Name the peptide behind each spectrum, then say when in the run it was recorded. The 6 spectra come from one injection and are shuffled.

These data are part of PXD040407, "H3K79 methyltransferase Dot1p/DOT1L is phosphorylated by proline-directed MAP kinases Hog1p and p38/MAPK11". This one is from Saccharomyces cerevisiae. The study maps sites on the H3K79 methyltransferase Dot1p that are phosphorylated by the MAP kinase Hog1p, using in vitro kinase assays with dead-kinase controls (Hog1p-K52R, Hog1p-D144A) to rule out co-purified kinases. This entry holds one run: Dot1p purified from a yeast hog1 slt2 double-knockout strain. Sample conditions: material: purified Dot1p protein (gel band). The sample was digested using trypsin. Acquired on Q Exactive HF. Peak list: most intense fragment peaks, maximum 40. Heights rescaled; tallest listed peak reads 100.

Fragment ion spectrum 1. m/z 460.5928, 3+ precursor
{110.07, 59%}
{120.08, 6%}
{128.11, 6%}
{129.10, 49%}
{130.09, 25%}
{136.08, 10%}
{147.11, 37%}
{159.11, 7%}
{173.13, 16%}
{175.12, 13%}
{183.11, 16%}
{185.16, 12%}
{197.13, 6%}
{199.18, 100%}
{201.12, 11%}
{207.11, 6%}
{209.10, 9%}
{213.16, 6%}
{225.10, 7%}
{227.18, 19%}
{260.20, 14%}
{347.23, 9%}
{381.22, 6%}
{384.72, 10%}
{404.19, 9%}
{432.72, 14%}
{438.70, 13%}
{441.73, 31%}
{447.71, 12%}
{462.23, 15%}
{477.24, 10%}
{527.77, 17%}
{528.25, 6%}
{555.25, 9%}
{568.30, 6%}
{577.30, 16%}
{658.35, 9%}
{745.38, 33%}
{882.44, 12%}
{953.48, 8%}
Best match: LIVTAHSSSHSIK (very high, 99%)
Peak annotations: y1 147.11, y2 260.20, y3 347.23, y6 658.35, y7 745.38, y8 882.44, y8^2 441.73, y9 953.48, y9^2 477.24, y10^2 527.77, y11^2 577.30, b2 227.18, y1-18 129.10, y1-17 130.09, y8-18^2 432.72, y11-18^2 568.30, a2 199.18, int(VT-28) 173.13, int(VT-18) 183.11, int(IV-28) 185.16, int(VT) 201.12, int(AH) 209.10, int(IV) 213.16, int(HS) 225.10, immonium H 110.07
RT: 21.7 min

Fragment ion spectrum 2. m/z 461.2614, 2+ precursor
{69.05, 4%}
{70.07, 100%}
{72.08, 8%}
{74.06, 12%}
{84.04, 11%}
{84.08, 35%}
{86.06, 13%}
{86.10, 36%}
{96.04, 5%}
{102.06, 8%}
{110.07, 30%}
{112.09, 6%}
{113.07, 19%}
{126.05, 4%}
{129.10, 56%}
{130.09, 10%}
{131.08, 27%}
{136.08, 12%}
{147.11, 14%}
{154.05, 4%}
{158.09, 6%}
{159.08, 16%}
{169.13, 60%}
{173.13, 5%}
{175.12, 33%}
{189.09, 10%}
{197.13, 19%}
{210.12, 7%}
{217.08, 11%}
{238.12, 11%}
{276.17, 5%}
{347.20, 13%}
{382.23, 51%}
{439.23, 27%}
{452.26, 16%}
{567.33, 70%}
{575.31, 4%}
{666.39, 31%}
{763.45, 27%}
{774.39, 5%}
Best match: GTPVKYTR (very high, 99%)
Peak annotations: y1 175.12, y2 276.17, y3 439.23, y4 567.33, y5 666.39, y6 763.45, y6^2 382.23, b2 159.08, y1-17 158.09, b3-18 238.12, a2 131.08, precursor-18^2 452.26, int(PV-28) 169.13, int(PV) 197.13, immonium P 70.07, immonium V 72.08, immonium T 74.06, immonium K-17 84.08, immonium R-17 112.09, immonium Y 136.08
RT: 19.8 min

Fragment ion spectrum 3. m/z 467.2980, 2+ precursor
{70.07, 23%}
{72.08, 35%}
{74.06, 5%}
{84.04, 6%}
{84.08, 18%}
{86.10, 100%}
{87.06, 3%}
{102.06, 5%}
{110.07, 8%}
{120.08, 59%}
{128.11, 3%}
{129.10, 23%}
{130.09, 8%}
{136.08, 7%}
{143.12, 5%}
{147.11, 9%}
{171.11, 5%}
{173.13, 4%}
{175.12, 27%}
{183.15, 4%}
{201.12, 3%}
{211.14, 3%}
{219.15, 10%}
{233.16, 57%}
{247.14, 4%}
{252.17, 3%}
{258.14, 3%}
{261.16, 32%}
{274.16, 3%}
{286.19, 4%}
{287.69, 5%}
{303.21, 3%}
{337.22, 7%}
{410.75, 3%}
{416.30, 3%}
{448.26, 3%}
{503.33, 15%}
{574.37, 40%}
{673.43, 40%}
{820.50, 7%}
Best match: LFVASIKR (very high, 99%)
Peak annotations: y1 175.12, y2 303.21, y3 416.30, y4 503.33, y4^2 252.17, y5 574.37, y5^2 287.69, y6 673.43, y6^2 337.22, y7 820.50, y7^2 410.75, b2 261.16, y2-17 286.19, a2 233.16, int(VA-28) 143.12, int(VA) 171.11, int(SI-28) 173.13, int(SI) 201.12, int(FV-28) 219.15, int(FV) 247.14, int(VAS) 258.14, immonium V 72.08, immonium K-17 84.08, immonium L/I 86.10, immonium F 120.08
RT: 27.0 min

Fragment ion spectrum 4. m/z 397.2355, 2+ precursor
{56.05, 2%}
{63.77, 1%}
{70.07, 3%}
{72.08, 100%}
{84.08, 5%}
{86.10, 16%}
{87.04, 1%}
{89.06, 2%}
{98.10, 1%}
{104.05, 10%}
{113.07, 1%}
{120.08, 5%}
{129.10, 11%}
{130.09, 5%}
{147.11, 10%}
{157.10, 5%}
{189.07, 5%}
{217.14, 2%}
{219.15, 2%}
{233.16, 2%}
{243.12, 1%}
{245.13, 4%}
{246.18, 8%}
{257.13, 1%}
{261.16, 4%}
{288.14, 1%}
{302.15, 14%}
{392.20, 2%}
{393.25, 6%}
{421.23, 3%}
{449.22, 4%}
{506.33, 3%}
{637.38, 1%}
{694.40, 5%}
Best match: VGMLFVK (very high, 99%)
Peak annotations: y1 147.11, y2 246.18, y3 393.25, y4 506.33, y5 637.38, y6 694.40, b2 157.10, b3 288.14, y1-17 130.09, a2 129.10, int(GM) 189.07, int(ML-28) 217.14, int(LF-28) 233.16, int(ML) 245.13, int(LF) 261.16, int(GML) 302.15, int(MLF) 392.20, int(GMLF) 449.22, immonium V 72.08, immonium K-17 84.08, immonium L/I 86.10, immonium M 104.05, immonium F 120.08
RT: 32.9 min

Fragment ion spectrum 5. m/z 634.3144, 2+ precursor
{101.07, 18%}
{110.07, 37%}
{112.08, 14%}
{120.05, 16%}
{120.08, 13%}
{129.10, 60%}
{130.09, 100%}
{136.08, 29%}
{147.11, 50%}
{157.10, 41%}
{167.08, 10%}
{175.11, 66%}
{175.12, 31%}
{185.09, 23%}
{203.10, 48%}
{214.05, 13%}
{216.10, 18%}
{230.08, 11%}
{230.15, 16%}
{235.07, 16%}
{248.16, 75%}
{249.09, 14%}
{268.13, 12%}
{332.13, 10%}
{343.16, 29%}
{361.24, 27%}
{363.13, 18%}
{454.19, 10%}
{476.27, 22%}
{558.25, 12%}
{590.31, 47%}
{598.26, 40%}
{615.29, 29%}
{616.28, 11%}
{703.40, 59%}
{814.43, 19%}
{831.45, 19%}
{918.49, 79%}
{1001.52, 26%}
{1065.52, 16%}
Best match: TTM(ox)SQLNDITK (very high, 99%)
Peak annotations: y1 147.11, y2 248.16, y3 361.24, y4 476.27, y5 590.31, y6 703.40, y7 831.45, y8 918.49, y9 1065.52, b2 203.10, y1-18 129.10, y1-17 130.09, y2-18 230.15, y7-17 814.43, y9-64 1001.52, b2-18 185.09, b3-18 332.13, a2 175.11, int(SQ) 216.10, int(ND) 230.08, int(M(ox)S) 235.07, int(TM(ox)) 249.09, int(LND) 343.16, int(M(ox)SQ) 363.13, immonium Q 101.07
RT: 24.9 min

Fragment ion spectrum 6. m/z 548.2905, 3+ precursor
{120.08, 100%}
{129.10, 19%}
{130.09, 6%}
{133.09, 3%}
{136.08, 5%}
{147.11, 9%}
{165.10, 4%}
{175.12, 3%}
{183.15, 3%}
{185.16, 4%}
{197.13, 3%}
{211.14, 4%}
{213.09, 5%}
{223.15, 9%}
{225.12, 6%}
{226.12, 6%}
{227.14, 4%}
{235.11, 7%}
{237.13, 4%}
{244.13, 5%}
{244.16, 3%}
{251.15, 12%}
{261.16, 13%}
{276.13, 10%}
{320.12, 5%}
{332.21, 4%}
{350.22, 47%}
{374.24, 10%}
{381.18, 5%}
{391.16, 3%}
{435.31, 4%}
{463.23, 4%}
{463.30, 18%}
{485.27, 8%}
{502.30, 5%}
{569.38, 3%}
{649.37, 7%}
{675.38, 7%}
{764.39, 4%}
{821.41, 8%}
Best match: LVHIPDFGDFQLNK (very high, 98%)
Peak annotations: y1 147.11, y2 261.16, y3 374.24, y4 502.30, y5 649.37, y6 764.39, y7 821.41, b3 350.22, b4 463.30, b6 675.38, y1-18 129.10, y1-17 130.09, y2-17 244.13, y4-17 485.27, b3-18 332.21, a2 185.16, a4 435.31, int(IP-28) 183.15, int(IP) 211.14, int(PD) 213.09, int(HI-28) 223.15, int(VH) 237.13, int(HI) 251.15, int(FQ) 276.13, int(DFG) 320.12, int(DFQ) 391.16, int(HIPD) 463.23, immonium F 120.08
RT: 37.5 min